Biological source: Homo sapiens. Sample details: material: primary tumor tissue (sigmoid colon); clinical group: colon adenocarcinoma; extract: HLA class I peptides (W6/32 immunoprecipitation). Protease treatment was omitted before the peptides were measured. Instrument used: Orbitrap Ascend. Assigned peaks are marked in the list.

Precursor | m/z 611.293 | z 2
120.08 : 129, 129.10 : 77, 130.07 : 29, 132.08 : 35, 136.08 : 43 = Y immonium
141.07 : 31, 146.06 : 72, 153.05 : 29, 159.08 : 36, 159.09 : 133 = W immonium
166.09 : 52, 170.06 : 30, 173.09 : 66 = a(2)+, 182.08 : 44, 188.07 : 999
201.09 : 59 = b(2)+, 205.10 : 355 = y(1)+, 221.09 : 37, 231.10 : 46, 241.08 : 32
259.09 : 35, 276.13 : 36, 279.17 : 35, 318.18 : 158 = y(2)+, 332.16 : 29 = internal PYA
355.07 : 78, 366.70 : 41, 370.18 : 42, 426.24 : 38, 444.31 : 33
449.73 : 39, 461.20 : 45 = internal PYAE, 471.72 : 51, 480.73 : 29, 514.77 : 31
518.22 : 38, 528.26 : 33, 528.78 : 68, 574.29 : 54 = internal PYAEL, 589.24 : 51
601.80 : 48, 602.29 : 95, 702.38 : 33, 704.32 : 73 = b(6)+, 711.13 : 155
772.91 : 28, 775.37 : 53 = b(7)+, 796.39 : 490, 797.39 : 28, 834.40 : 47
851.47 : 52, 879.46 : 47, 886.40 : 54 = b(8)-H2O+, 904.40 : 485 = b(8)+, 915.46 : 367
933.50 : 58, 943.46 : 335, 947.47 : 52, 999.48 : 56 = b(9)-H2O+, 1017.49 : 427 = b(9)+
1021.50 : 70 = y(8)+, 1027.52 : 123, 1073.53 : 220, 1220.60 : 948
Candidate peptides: {"AEDKPYAELW": "99%"}
Modified residues: none
Formula: C57H80N12O18
Matched intensity: 28%
Bonds covered: 5 of 9
Protein match: Mannose-6-phosphate isomerase (MPI, P34949)
Location: 41-50
Protein's organism: Homo sapiens
Observed mass: 1220.571 Da
Order not shown by the fragments: A1-E2, D3-Y6